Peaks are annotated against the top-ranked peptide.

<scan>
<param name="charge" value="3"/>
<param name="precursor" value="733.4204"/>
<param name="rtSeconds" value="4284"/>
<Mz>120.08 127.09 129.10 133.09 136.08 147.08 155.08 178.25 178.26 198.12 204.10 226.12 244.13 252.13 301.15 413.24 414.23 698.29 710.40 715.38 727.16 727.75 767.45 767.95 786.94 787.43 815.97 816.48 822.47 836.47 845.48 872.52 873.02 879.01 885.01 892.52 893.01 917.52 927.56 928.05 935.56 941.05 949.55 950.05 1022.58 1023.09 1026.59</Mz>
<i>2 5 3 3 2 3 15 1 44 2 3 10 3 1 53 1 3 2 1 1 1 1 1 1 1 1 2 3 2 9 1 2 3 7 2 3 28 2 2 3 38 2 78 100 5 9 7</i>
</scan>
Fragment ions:
m/z 147.08: y2
m/z 204.10: y3
m/z 301.15: y4
m/z 414.23: y5
m/z 917.52: y18^2+
m/z 1022.58: y20^2+
m/z 155.08: b2
m/z 252.13: b3
m/z 786.94: b15^2+
m/z 836.47: b16^2+
m/z 893.01: b17^2+
m/z 949.55: b18^2+
m/z 1026.59: b20^2+
m/z 941.05: b18-NH3^2+
m/z 127.09: a2
m/z 727.75: precursor-NH3^3+
m/z 226.12: int PGA
m/z 120.08: imm. F
m/z 787.43: b15^2+ isotope
m/z 950.05: b18^2+ isotope
m/z 1023.09: y20^2+ isotope
Sequence: GPPLPRPLGFERTPGVLLPGAG (strong)
Modified residues: none | Bond coverage: 9 of 21 | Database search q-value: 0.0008 | Neutral mass: 2197.239 Da | Stretches of unproven order: G1-P2, P5-G15, A21-G22

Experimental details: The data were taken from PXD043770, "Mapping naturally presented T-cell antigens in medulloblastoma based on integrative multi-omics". Taxonomy: Homo sapiens. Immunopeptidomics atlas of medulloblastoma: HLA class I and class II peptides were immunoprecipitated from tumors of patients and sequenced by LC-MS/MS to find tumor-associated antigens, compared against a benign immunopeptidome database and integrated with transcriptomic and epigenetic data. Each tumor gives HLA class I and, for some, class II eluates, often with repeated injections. Conditions of this sample: material: brain tumor tissue; clinical group: medulloblastoma; extract: HLA class II immunoprecipitation (Tü39 and L243). Take into account that no protease digestion was applied to these peptides. The spectra come from Orbitrap Fusion Lumos, and fragmentation was by HCD.